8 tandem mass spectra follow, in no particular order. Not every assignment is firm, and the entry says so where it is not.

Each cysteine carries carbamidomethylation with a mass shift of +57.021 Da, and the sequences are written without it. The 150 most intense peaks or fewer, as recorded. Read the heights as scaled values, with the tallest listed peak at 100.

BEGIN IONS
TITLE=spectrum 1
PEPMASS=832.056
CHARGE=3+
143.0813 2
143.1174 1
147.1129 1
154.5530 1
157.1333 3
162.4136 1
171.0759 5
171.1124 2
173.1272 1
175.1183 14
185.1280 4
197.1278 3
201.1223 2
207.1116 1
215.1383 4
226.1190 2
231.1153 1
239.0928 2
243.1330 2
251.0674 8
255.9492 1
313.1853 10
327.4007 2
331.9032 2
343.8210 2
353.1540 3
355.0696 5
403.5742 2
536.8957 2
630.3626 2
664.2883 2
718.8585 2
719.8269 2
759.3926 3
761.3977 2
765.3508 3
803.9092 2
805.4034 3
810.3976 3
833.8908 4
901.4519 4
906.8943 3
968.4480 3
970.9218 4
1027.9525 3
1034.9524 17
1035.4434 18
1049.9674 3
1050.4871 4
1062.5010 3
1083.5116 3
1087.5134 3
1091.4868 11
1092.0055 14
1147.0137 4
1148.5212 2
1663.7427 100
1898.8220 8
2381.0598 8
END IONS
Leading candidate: IAQLEEELEEEQGNTELINDR + a sodium ion in place of a proton (+21.982 Da) (site open)
Match confidence: 0.40
Alternatives: another sequence or form, 0.60
Measured neutral mass: 2493.146 Da
Explained peaks: a2 = 157.1333, y1 = 175.1183, b2 = 185.1280, b3 = 313.1853, y6 = 759.3926, y17++ = 1034.9524, y18++ = 1091.4868, y19-NH3++ = 1147.0137, y20 = 2381.0598

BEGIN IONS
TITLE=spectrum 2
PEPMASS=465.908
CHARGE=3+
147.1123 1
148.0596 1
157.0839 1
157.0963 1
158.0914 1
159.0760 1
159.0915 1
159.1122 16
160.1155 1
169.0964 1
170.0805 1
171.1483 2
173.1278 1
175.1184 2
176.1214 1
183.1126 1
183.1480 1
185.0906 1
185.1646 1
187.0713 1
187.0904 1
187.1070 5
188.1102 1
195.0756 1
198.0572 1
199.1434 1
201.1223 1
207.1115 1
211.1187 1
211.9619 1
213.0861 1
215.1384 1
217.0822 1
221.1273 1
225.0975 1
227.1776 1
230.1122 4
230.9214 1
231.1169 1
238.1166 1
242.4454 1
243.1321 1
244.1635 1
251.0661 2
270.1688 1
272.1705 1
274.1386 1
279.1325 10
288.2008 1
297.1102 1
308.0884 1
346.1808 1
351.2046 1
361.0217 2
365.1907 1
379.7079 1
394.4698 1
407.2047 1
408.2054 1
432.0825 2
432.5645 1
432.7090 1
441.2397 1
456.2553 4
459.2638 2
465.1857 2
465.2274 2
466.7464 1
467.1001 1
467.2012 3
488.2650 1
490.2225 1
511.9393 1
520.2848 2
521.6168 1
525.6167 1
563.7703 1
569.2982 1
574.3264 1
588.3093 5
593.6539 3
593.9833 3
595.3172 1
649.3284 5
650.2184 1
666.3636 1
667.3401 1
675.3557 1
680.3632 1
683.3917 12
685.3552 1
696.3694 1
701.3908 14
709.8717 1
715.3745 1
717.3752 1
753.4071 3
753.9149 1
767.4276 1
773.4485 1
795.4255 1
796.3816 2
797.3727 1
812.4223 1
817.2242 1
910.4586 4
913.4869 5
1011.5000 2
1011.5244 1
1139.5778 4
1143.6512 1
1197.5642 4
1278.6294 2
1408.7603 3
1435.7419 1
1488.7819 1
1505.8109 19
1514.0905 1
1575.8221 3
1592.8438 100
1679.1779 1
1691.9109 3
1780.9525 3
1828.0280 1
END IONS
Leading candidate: VVAN(deam)SKESYELR
Match confidence: 0.90
Alternatives: none
Calculated monoisotopic mass: 1394.7042 Da
Intensity explained: 9%
Taxon: Homo sapiens
Measured neutral mass: 1394.702 Da
Explained peaks: y1-NH3 = 158.0914, a2 = 171.1483, y1 = 175.1184, y1 13C = 176.1214, b2 = 199.1434, y2 = 288.2008, b7++ = 365.1907, y9++ = 563.7703, y5-H2O = 649.3284, y5 = 667.3401, y6 = 796.3816, y8 = 1011.5000, y10 = 1197.5642, y11-H2O = 1278.6294

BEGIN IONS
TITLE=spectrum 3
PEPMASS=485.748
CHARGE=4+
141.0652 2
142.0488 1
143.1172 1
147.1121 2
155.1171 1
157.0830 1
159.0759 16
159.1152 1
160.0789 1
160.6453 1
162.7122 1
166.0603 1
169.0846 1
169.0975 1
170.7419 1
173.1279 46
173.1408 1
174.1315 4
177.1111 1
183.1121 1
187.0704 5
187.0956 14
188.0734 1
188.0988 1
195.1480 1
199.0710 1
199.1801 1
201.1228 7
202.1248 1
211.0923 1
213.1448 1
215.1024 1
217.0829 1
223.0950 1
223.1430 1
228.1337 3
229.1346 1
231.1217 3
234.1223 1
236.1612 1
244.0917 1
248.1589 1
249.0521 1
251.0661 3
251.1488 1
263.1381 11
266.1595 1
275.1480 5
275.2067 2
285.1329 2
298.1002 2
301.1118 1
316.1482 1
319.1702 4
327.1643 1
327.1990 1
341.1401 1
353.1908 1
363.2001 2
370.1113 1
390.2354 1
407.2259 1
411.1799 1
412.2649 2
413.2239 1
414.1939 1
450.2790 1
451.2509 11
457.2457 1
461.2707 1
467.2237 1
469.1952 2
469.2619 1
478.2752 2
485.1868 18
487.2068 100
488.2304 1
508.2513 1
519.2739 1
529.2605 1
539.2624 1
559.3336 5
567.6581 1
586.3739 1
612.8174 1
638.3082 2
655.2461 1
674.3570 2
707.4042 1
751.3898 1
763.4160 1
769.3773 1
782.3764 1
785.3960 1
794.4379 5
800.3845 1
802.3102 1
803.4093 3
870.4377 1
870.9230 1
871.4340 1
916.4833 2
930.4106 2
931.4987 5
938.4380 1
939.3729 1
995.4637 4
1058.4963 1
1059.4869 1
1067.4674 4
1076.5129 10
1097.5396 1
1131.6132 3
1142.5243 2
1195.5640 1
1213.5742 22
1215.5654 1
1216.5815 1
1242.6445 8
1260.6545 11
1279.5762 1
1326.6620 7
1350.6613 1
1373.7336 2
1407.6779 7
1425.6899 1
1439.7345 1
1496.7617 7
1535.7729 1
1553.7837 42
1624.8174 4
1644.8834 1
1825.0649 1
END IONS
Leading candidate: TVDAGGLIHCIEDFHKK
Match confidence: 0.99
Alternatives: none
Calculated monoisotopic mass: 1938.9622 Da
Intensity explained: 43%
Taxon: Homo sapiens
Measured neutral mass: 1938.963 Da
Explained peaks: y1 = 147.1121, internal DA-CO = 159.0759, internal DA-CO 13C = 160.0789, a2 = 173.1279, a2 13C = 174.1315, b2-H2O = 183.1121, internal DA = 187.0704, internal DA 13C = 188.0734, b2 = 201.1228, b2 13C = 202.1248, internal VD = 215.1024, internal GGL = 228.1337, internal GGL 13C = 229.1346, internal DAG = 244.0917, internal IH = 251.1488, internal HK = 266.1595, y2 = 275.2067, internal FH = 285.1329, internal DAGG = 301.1118, b3 = 316.1482, internal IHC = 411.1799, y3 = 412.2649, y4 = 559.3336, y5 = 674.3570, y6-H2O = 785.3960, y6 = 803.4093, y7 = 916.4833, y8-H2O = 1058.4963, y8-NH3 = 1059.4869, y8 = 1076.5129, y9-H2O = 1195.5640, y9 = 1213.5742, y10 = 1326.6620, y11 = 1439.7345, y12 = 1496.7617, y13-H2O = 1535.7729, y13 = 1553.7837, y14 = 1624.8174

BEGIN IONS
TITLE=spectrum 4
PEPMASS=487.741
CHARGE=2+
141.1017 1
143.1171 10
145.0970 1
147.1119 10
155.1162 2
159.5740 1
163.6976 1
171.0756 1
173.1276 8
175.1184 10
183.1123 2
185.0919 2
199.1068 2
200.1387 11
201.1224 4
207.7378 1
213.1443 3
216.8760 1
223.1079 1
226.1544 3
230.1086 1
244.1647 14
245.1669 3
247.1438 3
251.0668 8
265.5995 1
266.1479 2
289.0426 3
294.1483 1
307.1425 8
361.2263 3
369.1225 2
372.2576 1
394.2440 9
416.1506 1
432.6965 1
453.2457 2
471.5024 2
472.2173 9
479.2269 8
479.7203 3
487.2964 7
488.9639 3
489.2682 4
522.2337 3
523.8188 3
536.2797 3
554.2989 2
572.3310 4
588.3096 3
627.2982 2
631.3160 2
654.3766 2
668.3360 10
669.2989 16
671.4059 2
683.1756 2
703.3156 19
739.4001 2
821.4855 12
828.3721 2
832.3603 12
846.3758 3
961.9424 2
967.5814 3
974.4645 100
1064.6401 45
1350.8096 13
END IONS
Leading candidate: K(me)YFTNCK
Match confidence: 0.90
Alternatives: none
Calculated monoisotopic mass: 973.4691 Da
Intensity explained: 40%
Taxon: Homo sapiens
Measured neutral mass: 973.467 Da
Explained peaks: y1 = 147.1119, y2 = 307.1425, b3 = 453.2457, p-NH3++ = 479.2269, y4 = 522.2337, b4-H2O = 536.2797, b4 = 554.2989, b5 = 668.3360, y5 = 669.2989, b6 = 828.3721, y6 = 832.3603, p = 974.4645

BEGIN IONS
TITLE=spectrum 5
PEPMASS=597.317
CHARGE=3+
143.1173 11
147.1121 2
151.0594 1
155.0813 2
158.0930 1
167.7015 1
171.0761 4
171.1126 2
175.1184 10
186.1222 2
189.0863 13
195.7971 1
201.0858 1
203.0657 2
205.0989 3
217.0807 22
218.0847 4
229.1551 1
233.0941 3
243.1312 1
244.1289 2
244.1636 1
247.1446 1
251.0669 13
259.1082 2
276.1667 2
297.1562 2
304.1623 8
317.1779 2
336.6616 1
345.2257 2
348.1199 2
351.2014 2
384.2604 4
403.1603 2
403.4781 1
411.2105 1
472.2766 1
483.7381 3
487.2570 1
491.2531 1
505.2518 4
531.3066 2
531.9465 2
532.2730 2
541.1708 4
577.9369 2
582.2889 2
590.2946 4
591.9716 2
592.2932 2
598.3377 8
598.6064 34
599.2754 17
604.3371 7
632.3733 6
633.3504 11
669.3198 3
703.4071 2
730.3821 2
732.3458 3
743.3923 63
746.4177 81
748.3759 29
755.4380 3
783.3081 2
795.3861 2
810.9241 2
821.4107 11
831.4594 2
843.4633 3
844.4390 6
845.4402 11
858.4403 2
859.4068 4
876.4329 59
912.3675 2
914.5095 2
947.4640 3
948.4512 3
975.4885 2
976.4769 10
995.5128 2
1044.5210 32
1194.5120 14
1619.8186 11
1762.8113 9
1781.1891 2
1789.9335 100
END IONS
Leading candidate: AVK(me)ATFNPAQDKCGIR
Match confidence: 0.90
Alternatives: none
Calculated monoisotopic mass: 1788.9305 Da
Intensity explained: 52%
Taxon: Homo sapiens
Measured neutral mass: 1788.929 Da
Explained peaks: a2 = 143.1173, y1-NH3 = 158.0930, b2 = 171.1126, y1 = 175.1184, internal DK = 244.1289, internal PAQ = 297.1562, y5++ = 317.1779, y3 = 345.2257, b4 = 384.2604, y4 = 505.2518, b6 = 632.3733, y5 = 633.3504, b7 = 746.4177, y6 = 748.3759, b8 = 843.4633, y7-NH3 = 859.4068, y7 = 876.4329, b9 = 914.5095, y8 = 947.4640, y9 = 1044.5210, y14 = 1619.8186, p = 1789.9335

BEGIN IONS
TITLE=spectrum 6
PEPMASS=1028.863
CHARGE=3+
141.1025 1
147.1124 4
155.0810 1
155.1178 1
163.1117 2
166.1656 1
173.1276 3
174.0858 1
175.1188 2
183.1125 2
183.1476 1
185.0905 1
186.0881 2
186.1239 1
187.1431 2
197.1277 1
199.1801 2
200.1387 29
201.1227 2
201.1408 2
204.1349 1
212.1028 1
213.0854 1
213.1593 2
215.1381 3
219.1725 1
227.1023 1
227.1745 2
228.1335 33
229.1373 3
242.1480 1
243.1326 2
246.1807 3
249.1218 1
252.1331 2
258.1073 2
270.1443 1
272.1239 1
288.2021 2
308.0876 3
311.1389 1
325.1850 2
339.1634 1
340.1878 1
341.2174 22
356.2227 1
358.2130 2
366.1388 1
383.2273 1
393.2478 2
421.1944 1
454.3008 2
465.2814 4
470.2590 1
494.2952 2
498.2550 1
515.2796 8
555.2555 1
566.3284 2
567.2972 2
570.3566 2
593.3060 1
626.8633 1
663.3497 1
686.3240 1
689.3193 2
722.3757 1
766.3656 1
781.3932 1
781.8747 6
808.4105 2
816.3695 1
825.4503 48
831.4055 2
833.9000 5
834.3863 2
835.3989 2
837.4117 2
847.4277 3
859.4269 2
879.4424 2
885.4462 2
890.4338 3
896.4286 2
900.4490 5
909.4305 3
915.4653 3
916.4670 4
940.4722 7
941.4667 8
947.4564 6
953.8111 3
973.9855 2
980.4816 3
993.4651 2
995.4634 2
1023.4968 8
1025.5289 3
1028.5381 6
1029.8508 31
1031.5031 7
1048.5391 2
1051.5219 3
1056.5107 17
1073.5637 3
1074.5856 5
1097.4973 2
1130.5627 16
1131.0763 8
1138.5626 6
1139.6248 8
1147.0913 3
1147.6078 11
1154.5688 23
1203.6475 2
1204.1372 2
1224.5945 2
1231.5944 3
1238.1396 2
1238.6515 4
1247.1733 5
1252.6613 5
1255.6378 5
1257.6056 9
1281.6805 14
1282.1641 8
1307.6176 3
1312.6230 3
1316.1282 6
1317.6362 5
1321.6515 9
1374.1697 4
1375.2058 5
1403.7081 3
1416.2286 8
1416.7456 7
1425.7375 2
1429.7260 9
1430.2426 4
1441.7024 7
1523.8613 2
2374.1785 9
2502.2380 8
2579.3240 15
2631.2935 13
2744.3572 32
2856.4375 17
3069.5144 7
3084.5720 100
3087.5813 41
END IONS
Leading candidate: NIILEEGKEILVGDVGQTVDDPYATFVK plus a sodium ion in place of a proton (+21.982 Da), site not determined
Match confidence: 0.40
Alternatives: another sequence or form, 0.60
Measured neutral mass: 3083.567 Da
Explained peaks: y1 = 147.1124, y3++ = 197.1277, a2 = 200.1387, a2 13C = 201.1408, b2 = 228.1335, b2 13C = 229.1373, y2 = 246.1807, internal VGD = 272.1239, b3 = 341.2174, y3 = 393.2478, b4 = 454.3008, y4 = 494.2952, y7-NH3 = 808.4105, y7 = 825.4503, y8 = 940.4722, b9-NH3 = 1031.5031, b9 = 1048.5391, b21++ = 1130.5627, y21++ = 1147.6078, y10 = 1154.5688, y24-NH3++ = 1307.6176, y24++ = 1316.1282, y23 = 2502.2380, y24 = 2631.2935, y25 = 2744.3572, p = 3084.5720

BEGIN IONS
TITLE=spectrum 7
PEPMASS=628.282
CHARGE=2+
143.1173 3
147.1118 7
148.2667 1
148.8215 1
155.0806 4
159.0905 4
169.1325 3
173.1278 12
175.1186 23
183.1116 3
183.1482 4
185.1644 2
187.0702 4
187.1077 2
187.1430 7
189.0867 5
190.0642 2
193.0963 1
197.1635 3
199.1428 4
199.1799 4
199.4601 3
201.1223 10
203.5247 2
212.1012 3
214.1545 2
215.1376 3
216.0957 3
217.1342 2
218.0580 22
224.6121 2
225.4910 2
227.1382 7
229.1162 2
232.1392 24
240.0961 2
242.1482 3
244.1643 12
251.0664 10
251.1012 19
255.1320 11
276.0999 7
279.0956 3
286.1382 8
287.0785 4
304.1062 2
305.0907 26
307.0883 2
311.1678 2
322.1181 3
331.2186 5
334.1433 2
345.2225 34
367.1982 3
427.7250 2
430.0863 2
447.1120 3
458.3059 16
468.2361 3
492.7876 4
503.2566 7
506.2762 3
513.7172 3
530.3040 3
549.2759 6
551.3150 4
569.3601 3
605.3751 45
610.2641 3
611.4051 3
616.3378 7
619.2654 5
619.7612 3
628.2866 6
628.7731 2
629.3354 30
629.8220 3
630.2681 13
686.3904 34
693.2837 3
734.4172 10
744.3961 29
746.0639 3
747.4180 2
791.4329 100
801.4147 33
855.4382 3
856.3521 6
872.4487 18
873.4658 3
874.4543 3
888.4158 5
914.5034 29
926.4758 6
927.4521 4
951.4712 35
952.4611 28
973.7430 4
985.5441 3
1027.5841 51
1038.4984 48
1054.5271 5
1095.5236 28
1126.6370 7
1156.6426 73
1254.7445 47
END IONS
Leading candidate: CGSCGEFIIGR
Match confidence: 0.99
Alternatives: none
Calculated monoisotopic mass: 1254.5485 Da
Intensity explained: 37%
Taxon: Homo sapiens
Measured neutral mass: 1254.549 Da
Explained peaks: y1 = 175.1186, a2 = 190.0642, b2 = 218.0580, y2 = 232.1392, b3-H2O = 287.0785, b3 = 305.0907, y3 = 345.2225, b4-H2O = 447.1120, y4 = 458.3059, y5 = 605.3751, y6 = 734.4172, y7 = 791.4329, y8 = 951.4712, y9 = 1038.4984, y10 = 1095.5236

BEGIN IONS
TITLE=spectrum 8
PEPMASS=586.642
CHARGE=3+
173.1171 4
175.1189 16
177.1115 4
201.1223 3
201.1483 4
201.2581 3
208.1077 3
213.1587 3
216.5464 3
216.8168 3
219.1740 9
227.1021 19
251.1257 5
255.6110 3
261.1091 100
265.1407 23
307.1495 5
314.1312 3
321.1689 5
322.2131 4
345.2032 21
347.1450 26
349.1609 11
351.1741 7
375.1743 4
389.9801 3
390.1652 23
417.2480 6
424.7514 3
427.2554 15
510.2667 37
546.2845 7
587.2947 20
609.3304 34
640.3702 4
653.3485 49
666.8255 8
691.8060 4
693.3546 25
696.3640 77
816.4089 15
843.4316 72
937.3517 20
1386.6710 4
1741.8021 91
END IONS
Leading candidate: (+26)-ISLSPEYVFSVSTFR
Match confidence: 0.85
Alternatives: another sequence or form, 0.15
Calculated monoisotopic mass: 1756.9036 Da
Intensity explained: 46%
Taxon: Homo sapiens
Measured neutral mass: 1756.904 Da
Explained peaks: y1 = 175.1189, internal SL = 201.1223, internal PE = 227.1021, internal SPE = 314.1312, b3-H2O = 322.2131, internal PEY = 390.1652, b4 = 427.2554, y4 = 510.2667, y5 = 609.3304, b6 = 653.3485, y6 = 696.3640, b7 = 816.4089, y7 = 843.4316

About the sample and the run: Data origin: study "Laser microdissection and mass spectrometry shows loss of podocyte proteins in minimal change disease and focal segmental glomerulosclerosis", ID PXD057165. Sample organism: Homo sapiens. The enzyme used for digestion was trypsin. The instrument was Q Exactive.